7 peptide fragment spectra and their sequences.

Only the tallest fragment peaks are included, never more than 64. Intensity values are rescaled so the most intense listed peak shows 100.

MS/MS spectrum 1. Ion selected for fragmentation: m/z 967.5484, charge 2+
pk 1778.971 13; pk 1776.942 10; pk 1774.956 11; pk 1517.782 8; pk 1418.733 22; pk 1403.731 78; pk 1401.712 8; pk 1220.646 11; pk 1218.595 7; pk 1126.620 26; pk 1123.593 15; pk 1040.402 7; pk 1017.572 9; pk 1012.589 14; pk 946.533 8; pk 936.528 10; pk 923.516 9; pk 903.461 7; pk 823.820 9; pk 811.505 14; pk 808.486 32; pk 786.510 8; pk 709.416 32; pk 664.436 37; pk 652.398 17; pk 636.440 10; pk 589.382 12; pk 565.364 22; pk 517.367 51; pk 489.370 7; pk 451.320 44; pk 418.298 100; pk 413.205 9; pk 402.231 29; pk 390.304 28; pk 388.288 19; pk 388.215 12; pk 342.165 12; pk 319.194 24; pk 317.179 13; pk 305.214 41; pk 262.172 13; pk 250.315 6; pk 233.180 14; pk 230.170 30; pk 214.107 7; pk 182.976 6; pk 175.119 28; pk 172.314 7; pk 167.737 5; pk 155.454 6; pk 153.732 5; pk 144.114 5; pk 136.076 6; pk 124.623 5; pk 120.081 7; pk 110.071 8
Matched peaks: [(451.320, "y(1) +K[+304.2071]"), (565.364, "y(2) +N"), (652.398, "y(3) +S"), (709.416, "y(4) +G"), (808.486, "y(5) +V"), (923.516, "y(6) +D"), (1123.593, "y(8) +AE"), (418.298, "b(1) +[+304.2071]-L"), (517.367, "b(2) +V"), (664.436, "b(3) +F"), (811.505, "b(4) +F"), (1126.620, "b(7) +AED"), (390.304, "a(1)"), (489.370, "a(2)"), (636.440, "a(3)"), (120.081, "Imm-F"), (305.214, "tag ion")]
Best hit: [+304.2071]-LVFFAEDVGSNK[+304.2071]
Confidence in the match: 0.99
Other possibilities: -

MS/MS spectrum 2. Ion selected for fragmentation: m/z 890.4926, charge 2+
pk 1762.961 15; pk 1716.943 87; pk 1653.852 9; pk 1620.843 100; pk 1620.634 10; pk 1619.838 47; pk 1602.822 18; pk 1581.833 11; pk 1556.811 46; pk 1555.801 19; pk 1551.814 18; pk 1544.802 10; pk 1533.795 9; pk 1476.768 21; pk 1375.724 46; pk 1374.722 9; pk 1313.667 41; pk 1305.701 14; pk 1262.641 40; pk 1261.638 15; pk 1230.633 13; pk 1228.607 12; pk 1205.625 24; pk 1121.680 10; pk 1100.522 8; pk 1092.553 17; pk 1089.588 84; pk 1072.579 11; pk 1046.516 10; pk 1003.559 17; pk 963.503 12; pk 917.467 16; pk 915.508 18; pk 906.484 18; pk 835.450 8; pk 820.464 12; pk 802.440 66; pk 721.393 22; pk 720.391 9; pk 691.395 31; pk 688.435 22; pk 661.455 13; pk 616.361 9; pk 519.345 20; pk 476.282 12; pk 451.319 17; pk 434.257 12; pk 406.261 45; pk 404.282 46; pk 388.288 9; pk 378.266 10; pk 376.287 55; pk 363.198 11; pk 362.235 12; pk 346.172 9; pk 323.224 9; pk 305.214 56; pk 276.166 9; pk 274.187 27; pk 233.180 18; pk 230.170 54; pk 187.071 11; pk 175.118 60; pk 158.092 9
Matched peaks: [(175.118, "y(1) +R"), (276.166, "y(2) +T"), (363.198, "y(3) +S"), (476.282, "y(4) +L"), (688.435, "y(6) +LV"), (1089.588, "y(11)"), (1261.638, "y(13) +GD"), (1374.722, "y(14) +L"), (406.261, "b(1) +[+304.2071]-T"), (519.345, "b(2) +L"), (691.395, "b(4) +GD"), (835.450, "b(6) +SG"), (906.484, "b(7) +A"), (963.503, "b(8) +G"), (1092.553, "b(9) +E"), (1205.625, "b(10) +L"), (158.092, "y(1)-NH3"), (346.172, "y(3)-NH3"), (378.266, "a(1)"), (305.214, "tag ion")]
Best hit: [+304.2071]-TLGDSGAGELVLSTR
Confidence in the match: 0.99
Other possibilities: -

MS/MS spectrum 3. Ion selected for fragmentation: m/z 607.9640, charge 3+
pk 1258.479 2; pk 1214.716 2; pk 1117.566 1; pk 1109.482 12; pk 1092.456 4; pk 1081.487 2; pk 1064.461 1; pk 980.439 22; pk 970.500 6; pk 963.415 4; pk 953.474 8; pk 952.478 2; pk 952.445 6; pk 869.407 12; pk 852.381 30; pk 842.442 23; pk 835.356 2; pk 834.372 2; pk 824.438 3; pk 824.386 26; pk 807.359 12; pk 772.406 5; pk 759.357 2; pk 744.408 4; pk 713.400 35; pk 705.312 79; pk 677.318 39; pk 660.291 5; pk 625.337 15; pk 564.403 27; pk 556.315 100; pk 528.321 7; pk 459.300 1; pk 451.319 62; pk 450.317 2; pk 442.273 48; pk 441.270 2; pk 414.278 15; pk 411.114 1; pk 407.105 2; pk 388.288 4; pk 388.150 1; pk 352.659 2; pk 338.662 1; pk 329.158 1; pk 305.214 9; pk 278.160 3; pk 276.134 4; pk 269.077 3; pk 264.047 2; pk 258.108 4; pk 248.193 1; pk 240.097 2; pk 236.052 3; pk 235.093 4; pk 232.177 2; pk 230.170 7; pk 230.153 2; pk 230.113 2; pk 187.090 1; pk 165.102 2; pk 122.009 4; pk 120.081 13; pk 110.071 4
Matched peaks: [(451.319, "y(1) +K[+304.2071]"), (564.403, "y(2) +L"), (713.400, "y(3) +C[+45.9877]"), (842.442, "y(4) +E"), (970.500, "y(5) +Q"), (1117.566, "y(6) +F"), (442.273, "b(1) +[+304.2071]-H"), (556.315, "b(2) +N"), (705.312, "b(3) +C[+45.9877]"), (852.381, "b(4) +F"), (980.439, "b(5) +Q"), (1109.482, "b(6) +E"), (1258.479, "b(7) +C[+45.9877]"), (824.438, "y(4)-H2O"), (953.474, "y(5)-NH3"), (834.372, "b(4)-H2O"), (835.356, "b(4)-NH3"), (963.415, "b(5)-NH3"), (1092.456, "b(6)-NH3"), (414.278, "a(1)"), (528.321, "a(2)"), (677.318, "a(3)"), (824.386, "a(4)"), (952.445, "a(5)"), (1081.487, "a(6)"), (230.113, "int(QE-CO)"), (236.052, "int(NC[+45.9877]-CO)"), (240.097, "int(QE-H2O)"), (258.108, "int(QE)"), (264.047, "int(NC[+45.9877])"), (276.134, "int(FQ)"), (407.105, "int(QEC[+45.9877])"), (411.114, "int(NC[+45.9877]F)"), (110.071, "Imm-H"), (120.081, "Imm-F"), (305.214, "tag ion")]
Best hit: [+304.2071]-HNC[+45.9877]FQEC[+45.9877]LK[+304.2071]
Confidence in the match: 0.90
Other possibilities: -

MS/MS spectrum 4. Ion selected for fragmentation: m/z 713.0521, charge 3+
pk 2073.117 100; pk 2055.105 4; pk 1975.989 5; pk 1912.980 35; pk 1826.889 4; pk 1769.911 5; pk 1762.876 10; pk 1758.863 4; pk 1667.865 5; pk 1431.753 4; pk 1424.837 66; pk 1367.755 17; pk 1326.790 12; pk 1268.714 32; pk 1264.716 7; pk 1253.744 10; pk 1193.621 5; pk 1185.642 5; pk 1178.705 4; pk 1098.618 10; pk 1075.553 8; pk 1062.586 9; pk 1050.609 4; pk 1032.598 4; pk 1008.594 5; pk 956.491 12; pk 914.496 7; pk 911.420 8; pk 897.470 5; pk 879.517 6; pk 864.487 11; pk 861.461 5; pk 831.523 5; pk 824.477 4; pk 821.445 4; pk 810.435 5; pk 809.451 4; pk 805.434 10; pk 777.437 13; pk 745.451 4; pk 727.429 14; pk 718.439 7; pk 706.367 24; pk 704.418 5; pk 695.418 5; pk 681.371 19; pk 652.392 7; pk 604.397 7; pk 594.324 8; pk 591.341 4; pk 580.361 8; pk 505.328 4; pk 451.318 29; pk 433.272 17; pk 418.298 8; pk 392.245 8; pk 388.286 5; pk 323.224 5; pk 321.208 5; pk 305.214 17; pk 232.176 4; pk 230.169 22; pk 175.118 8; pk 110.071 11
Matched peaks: [(451.318, "y(1) +K[+304.2071]"), (580.361, "y(2) +E"), (727.429, "y(3) +F"), (864.487, "y(4) +H"), (1062.586, "y(6) +PT"), (433.272, "b(1) +[+304.2071]-Q"), (861.461, "b(5)"), (1075.553, "b(7) +VD"), (110.071, "Imm-H"), (305.214, "tag ion")]
Best hit: [+304.2071]-QPTTEVDPTHFEK[+304.2071]
Confidence in the match: 0.99
Other possibilities: -

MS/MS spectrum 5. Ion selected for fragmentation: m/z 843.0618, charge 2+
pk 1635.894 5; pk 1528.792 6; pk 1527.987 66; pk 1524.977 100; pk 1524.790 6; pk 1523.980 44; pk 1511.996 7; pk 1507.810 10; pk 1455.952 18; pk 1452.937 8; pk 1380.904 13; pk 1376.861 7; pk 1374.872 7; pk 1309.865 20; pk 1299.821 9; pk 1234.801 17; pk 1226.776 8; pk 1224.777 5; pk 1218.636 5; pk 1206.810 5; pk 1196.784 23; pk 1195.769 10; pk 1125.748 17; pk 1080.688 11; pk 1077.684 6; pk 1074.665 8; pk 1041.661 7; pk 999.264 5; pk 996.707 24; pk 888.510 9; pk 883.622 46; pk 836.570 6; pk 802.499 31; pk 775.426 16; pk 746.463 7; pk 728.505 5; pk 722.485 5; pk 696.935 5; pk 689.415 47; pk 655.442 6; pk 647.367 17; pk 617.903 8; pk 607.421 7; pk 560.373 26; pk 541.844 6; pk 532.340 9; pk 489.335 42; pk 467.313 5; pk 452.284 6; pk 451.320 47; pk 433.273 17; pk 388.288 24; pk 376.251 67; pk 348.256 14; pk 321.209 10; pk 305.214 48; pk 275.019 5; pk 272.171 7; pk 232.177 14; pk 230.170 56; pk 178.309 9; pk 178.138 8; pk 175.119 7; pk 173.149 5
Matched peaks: [(451.320, "y(1) +K[+304.2071]"), (883.622, "y(2) +K[+304.2071]"), (996.707, "y(3) +I"), (1125.748, "y(4) +E"), (1196.784, "y(5) +A"), (1309.865, "y(6) +I"), (655.442, "y(6)^2"), (376.251, "b(1) +[+304.2071]-A"), (489.335, "b(2) +I"), (560.373, "b(3) +A"), (689.415, "b(4) +E"), (802.499, "b(5) +I"), (1234.801, "b(6) +K[+304.2071]"), (617.903, "b(6)^2"), (348.256, "a(1)"), (1206.810, "a(6)"), (305.214, "tag ion")]
Best hit: [+304.2071]-AIAEIK[+304.2071]K[+304.2071]
Confidence in the match: 0.95
Other possibilities: -

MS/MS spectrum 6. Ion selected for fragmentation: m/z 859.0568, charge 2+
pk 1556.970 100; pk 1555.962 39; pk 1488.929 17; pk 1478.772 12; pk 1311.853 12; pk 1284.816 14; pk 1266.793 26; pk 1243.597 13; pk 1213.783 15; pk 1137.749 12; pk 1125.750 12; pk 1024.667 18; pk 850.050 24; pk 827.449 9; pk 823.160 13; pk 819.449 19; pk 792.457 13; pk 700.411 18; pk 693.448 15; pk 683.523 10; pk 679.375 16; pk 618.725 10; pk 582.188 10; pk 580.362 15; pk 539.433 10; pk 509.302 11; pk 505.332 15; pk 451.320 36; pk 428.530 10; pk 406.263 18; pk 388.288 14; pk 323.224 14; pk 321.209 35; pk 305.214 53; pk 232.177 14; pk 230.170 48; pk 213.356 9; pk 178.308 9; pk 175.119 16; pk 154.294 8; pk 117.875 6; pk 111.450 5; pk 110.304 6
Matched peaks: [(451.320, "y(1) +K[+304.2071]"), (580.362, "y(2) +E"), (693.448, "y(3) +L"), (1125.750, "y(4) +K[+304.2071]"), (1311.853, "y(6) +VS"), (406.263, "b(1) +[+304.2071]-T"), (505.332, "b(2) +V"), (1024.667, "b(4) +SK[+304.2071]"), (1137.749, "b(5) +L"), (1266.793, "b(6) +E"), (850.050, "precursor-H2O^2"), (305.214, "tag ion")]
Best hit: [+304.2071]-TVSK[+304.2071]LEK[+304.2071]
Confidence in the match: 0.99
Other possibilities: -

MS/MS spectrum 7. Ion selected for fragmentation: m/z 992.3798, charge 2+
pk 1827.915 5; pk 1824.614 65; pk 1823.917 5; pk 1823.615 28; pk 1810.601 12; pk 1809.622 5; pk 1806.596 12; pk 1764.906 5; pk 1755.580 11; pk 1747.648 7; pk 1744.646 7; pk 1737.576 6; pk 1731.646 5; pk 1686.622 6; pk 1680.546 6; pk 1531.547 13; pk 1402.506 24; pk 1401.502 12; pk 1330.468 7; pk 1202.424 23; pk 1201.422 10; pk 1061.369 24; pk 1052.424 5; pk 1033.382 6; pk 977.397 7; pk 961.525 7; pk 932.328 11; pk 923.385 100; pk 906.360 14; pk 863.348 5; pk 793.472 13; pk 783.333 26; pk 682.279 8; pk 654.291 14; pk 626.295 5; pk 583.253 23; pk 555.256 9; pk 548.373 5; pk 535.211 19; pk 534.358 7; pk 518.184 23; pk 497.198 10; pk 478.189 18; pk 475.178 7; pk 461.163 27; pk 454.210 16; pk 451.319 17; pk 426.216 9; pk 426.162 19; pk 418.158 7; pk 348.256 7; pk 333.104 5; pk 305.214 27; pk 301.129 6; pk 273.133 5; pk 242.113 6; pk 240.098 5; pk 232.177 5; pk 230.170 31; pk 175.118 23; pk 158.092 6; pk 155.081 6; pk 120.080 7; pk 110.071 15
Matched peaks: [(175.118, "y(1) +R"), (478.189, "y(4) +PGC[+45.9877]"), (535.211, "y(5) +G"), (682.279, "y(6) +F"), (923.385, "y(9) +PGS"), (1052.424, "y(10) +E"), (1201.422, "y(11) +C[+45.9877]"), (1330.468, "y(12) +E"), (1401.502, "y(13) +A"), (454.210, "b(1) +[+304.2071]-C[+45.9877]"), (583.253, "b(2) +E"), (654.291, "b(3) +A"), (783.333, "b(4) +E"), (932.328, "b(5) +C[+45.9877]"), (1061.369, "b(6) +E"), (1809.622, "b(14)"), (158.092, "y(1)-NH3"), (461.163, "y(4)-NH3"), (518.184, "y(5)-NH3"), (906.360, "y(9)-NH3"), (426.216, "a(1)"), (555.256, "a(2)"), (626.295, "a(3)"), (1033.382, "a(6)"), (155.081, "int(PG)"), (242.113, "int(PGS)"), (120.080, "Imm-F"), (305.214, "tag ion")]
Best hit: [+304.2071]-C[+45.9877]EAEC[+45.9877]EPGSFGPGC[+45.9877]R
Confidence in the match: 0.90
Other possibilities: -

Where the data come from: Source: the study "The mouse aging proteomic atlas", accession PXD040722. Sample: Mus musculus. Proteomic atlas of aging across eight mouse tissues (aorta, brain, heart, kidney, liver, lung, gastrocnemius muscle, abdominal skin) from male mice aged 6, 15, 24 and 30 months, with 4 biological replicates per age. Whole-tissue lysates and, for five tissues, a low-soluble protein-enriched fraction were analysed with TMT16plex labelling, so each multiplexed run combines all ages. The peptides come from proteins digested with trypsin. Spectrometer: Orbitrap Fusion Lumos.